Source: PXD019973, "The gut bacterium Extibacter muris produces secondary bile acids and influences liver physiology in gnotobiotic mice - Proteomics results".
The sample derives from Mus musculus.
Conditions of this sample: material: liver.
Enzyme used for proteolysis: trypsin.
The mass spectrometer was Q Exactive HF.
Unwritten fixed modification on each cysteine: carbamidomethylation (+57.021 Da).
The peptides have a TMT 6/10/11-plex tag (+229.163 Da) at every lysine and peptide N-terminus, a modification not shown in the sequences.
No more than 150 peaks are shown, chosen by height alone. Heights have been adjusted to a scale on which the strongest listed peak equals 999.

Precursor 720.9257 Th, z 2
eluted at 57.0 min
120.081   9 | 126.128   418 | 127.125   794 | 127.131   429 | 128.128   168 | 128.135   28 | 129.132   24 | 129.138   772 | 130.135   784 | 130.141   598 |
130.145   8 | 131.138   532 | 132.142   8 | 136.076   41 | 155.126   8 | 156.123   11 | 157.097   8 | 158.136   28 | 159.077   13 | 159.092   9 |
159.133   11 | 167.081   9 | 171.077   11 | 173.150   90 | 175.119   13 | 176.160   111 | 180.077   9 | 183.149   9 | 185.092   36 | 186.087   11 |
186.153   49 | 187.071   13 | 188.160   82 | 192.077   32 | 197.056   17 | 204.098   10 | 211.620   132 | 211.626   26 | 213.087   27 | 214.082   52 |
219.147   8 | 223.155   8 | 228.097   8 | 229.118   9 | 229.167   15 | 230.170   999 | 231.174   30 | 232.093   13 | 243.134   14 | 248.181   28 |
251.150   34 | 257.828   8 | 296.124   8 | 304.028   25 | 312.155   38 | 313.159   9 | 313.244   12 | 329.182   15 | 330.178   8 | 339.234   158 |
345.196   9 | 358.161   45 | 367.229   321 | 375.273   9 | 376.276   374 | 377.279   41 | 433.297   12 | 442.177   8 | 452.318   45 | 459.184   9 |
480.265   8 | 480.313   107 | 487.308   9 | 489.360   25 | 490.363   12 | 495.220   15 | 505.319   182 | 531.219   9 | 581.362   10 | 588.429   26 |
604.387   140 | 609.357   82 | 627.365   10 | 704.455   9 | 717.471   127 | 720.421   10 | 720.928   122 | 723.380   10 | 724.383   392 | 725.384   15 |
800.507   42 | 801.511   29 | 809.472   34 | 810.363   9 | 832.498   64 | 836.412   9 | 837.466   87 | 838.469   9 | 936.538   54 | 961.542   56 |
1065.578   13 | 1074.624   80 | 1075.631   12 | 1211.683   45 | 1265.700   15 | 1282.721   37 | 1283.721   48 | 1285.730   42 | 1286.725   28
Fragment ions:
reporter	126.128
reporter	127.125
reporter	127.131
reporter	128.128
reporter	128.135
reporter	129.132
reporter	129.138
reporter	130.135
reporter	130.141
reporter	130.145
reporter	131.138
reporter isotope	132.142
int(DI)	229.118
tag ion	230.170
tag ion isotope	231.174
int(LE)	243.134
a1	339.234
int(LED)	358.161
b1	367.229
y1	376.276
y1 isotope	377.279
a2	452.318
b2	480.313
y2-H2O	487.308
y2	505.319
a3	581.362
y3	604.387
b3	609.357
y4	717.471
p²⁺	720.928
b4	724.383
b4 isotope	725.384
a5	809.472
y5	832.498
b5	837.466
b5 isotope	838.469
b6	936.538
y6	961.542
b7	1065.578
y7	1074.624
y7 isotope	1075.631
Candidate sequences:
1. HLEDIVEK: confident
PTMs: only the fixed ones
Theoretical neutral mass: 1439.8390 Da
Error: -1.5 ppm
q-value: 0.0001
Measured neutral mass: 1439.837 Da